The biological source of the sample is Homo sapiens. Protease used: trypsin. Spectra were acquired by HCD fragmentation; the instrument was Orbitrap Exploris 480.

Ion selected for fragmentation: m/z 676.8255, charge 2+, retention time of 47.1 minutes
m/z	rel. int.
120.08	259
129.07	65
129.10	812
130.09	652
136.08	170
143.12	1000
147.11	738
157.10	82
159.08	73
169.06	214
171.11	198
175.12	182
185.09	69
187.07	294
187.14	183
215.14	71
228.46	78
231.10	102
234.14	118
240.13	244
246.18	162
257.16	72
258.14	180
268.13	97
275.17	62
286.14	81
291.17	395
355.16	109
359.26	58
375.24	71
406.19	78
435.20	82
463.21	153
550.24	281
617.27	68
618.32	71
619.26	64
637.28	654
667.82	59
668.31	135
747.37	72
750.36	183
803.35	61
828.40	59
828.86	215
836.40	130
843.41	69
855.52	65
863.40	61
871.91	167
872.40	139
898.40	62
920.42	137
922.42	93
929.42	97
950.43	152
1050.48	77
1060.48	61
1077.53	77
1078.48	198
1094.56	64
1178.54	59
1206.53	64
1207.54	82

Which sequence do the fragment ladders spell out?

Precursor neutral mass is 1351.636 Da (m/z 676.8255, charge state 2+).

y series, C-terminal end first, starting from the mass of water plus a proton (19.018):
y1 147.11: +128.09 = K
y2 275.17: +128.06 = Q
y? 1094.56: +819.39 = a gap, not read here
Interval from the last y ion to the full peptide (MH+): 258.08 = possibly E + E

b series read N-terminus first; origin at a proton (1.007):
b? 617.27: +616.26 = a gap, not read here
b? 803.35: +186.08 = W
b? 950.43: +147.08 = F
b? 1078.48: +128.05 = Q
b? 1206.53: +128.05 = Q
Mass difference, last b ion to MH+ minus H2O: 128.10 = K

The complement of y 1094.56 lies 358.18 from b 617.27: a gap, not read here

These steps get as far as [258.08][358.18]WFQQK, leaving the gaps open.

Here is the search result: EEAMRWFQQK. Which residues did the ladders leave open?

258.08 = EE (calculated 258.085)
358.18 = AMR (calculated 358.179)
The whole peptide comes to 1351.634 Da, against 1351.636 measured.

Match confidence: confident
Ion assignments: 120.08 imm(F) | 129.10 y1-H2O | 130.09 y1-NH3 | 147.11 y1 | 231.10 a2 | 257.16 y2-H2O | 258.14 y2-NH3 | 275.17 y2 | 617.27 b5 | 618.32 RWFQ internal | 667.82 p-H2O++ | 668.31 p-NH3++ | 803.35 b6 | 922.42 a7 | 950.43 b7 | 1050.48 a8 | 1060.48 b8-H2O | 1077.53 y8-NH3 | 1078.48 b8 | 1094.56 y8 | 1178.54 a9 | 1206.53 b9 | 1207.54 b9 iso1